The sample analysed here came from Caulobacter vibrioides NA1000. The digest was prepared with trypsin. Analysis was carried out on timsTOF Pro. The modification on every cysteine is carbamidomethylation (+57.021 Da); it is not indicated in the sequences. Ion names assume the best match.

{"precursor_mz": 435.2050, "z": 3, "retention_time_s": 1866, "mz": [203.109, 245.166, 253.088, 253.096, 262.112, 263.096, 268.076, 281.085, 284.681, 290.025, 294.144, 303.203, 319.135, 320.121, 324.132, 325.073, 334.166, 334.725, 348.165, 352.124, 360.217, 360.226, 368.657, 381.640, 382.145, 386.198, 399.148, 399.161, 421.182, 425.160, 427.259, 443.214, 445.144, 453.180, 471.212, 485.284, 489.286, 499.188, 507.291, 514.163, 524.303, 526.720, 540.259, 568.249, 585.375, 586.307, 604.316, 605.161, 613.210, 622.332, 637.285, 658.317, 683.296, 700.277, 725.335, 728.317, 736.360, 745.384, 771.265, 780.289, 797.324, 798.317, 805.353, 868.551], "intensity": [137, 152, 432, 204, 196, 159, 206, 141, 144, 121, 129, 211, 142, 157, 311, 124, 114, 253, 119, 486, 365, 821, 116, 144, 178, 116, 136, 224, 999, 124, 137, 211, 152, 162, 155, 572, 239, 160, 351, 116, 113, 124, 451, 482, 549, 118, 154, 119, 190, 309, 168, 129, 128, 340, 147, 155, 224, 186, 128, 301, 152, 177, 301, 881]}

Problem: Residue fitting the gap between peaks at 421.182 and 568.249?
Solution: A difference of 147.067 is observed; it matches phenylalanine (F), residue mass 147.068.

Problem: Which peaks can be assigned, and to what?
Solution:
ion	m/z
y3	303.203
int DFG	320.121
int AHD	324.132
y4	360.226
b7++	399.161
b4	421.182
y5	507.291
a5	540.259
b5	568.249
y6-H2O	604.316
y6	622.332
y7	736.360
b7-NH3	780.289
b7	797.324

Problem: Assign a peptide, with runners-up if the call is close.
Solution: PAHDFNDFGVGK (confidence 0.99)

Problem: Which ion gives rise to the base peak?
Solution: m/z 421.182 is labelled b4, which refers to the first 4 residues (PAHD), charge 1+.